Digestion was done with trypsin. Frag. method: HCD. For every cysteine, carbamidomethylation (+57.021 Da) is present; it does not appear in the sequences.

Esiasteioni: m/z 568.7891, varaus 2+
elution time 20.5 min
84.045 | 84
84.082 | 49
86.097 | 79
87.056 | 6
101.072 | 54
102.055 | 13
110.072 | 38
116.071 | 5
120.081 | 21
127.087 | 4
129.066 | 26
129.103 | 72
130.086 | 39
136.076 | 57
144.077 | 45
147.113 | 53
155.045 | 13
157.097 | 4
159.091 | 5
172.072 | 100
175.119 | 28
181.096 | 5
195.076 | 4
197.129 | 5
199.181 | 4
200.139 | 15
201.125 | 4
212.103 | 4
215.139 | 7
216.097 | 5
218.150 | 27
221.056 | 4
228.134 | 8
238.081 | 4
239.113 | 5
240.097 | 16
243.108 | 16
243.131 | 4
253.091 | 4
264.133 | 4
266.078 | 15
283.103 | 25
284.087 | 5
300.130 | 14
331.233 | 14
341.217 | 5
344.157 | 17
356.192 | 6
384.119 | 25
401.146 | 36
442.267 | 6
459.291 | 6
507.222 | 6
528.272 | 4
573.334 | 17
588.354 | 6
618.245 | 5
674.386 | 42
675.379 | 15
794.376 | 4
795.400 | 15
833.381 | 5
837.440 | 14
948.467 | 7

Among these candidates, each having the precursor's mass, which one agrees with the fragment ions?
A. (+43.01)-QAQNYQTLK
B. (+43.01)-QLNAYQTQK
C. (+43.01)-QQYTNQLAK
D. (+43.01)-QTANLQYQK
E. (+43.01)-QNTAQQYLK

(+43.01)-QQYTNQLAK, labeled C.

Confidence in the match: firm
Peak labels: 84.045 immonium Q-NH3, 84.082 immonium K-NH3, 86.097 immonium L/I, 87.056 immonium N, 101.072 immonium Q, 129.103 y1-H2O, 130.086 y1-NH3, 136.076 immonium Y, 144.077 a1, 147.113 y1, 172.072 b1, 200.139 y2-H2O, 201.125 y2-NH3, 216.097 internal-TN, 218.150 y2, 243.108 internal-NQ, 283.103 b2-NH3, 300.130 b2, 331.233 y3, 344.157 internal-TNQ, 356.192 internal-NQL, 442.267 y4-NH3, 459.291 y4, 507.222 internal-QYTN, 573.334 y5, 674.386 y6, 837.440 y7, 948.467 y8-NH3